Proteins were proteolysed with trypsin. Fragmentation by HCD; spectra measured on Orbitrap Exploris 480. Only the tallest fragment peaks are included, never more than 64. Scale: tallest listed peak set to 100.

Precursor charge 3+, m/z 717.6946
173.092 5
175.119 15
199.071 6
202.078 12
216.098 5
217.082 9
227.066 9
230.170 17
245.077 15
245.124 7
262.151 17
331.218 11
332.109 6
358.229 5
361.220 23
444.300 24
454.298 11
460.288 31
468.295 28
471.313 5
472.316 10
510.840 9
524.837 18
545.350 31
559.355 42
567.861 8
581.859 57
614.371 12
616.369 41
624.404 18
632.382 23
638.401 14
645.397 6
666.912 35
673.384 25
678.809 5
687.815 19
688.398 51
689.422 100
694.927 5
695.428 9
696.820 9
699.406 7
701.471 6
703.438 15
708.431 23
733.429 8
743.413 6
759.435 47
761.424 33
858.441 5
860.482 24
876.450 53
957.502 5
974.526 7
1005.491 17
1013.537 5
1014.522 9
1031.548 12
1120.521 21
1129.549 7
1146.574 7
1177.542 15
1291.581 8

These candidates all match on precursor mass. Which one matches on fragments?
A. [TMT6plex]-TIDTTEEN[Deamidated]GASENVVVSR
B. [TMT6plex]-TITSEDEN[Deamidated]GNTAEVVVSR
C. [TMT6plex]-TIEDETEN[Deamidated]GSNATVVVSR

The peptide is [TMT6plex]-TITSEDEN[Deamidated]GNTAEVVVSR (B).

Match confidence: firm, 99%
Ion assignments: 173.092 -> int. TA; 175.119 -> y1; 199.071 -> int. SE-H2O; 216.098 -> int. NT; 217.082 -> int. SE; 227.066 -> int. ED-H2O; 230.170 -> cleaved tag; 245.077 -> int. ED; 245.124 -> y2-NH3; 262.151 -> y2; 331.218 -> b1; 332.109 -> int. SED; 361.220 -> y3; 444.300 -> b2; 460.288 -> y4; 545.350 -> b3; 559.355 -> y5; 614.371 -> b4-H2O; 632.382 -> b4; 688.398 -> y6; 733.429 -> a5; 743.413 -> b5-H2O; 759.435 -> y7; 761.424 -> b5; 858.441 -> b6-H2O; 860.482 -> y8; 876.450 -> b6; 957.502 -> y9-NH3; 974.526 -> y9; 1005.491 -> b7; 1013.537 -> y10-H2O; 1014.522 -> y10-NH3; 1031.548 -> y10; 1120.521 -> b8; 1129.549 -> y11-NH3; 1146.574 -> y11; 1177.542 -> b9; 1291.581 -> b10